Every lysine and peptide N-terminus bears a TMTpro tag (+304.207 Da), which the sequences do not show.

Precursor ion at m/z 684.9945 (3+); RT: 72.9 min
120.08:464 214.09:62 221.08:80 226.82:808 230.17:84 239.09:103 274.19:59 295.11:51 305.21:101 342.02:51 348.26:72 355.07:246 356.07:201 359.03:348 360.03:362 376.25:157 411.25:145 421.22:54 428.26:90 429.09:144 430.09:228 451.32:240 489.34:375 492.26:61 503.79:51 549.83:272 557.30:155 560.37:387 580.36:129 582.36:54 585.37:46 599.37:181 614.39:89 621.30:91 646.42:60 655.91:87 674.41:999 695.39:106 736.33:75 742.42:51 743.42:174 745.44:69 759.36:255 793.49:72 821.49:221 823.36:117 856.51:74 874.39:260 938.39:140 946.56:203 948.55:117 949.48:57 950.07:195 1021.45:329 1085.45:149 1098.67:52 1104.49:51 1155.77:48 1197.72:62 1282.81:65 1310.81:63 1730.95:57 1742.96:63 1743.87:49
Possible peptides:
#1 ALANFM(+15.99)FDSDEAM(+15.99)VR: firm
PTMs: oxidation on M6 and oxidation on M13 | Calculated mass: 2051.9617 Da | Backbone bonds with an ion: 13 of 14 | Precursor neutral mass: 2051.962 Da
Annotation: 274.19 -> y2+; 421.22 -> y3+; 492.26 -> y4+; 621.30 -> y5+; 736.33 -> y6+; 823.36 -> y7+; 938.39 -> y8+; 1085.45 -> y9+; 376.25 -> b1+; 489.34 -> b2+; 560.37 -> b3+; 674.41 -> b4+; 821.49 -> b5+; 428.26 -> y4-CH4SO+; 557.30 -> y5-CH4SO+; 759.36 -> y7-CH4SO+; 874.39 -> y8-CH4SO+; 1021.45 -> y9-CH4SO+; 348.26 -> a1+; 646.42 -> a4+; 793.49 -> a5+; 120.08 -> imm(F); 305.21 -> whole tag
Probable co-eluting peptide: GRLPQLEVIYEK, charge 3, m/z 685.08; its peaks: 451.32 -> y1+; 580.36 -> y2+; 743.42 -> y3+; 856.51 -> y4+; 1197.72 -> b8+; 1310.81 -> b9+

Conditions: Digestion protease: trypsin. MS/MS acquired on Orbitrap Fusion Lumos.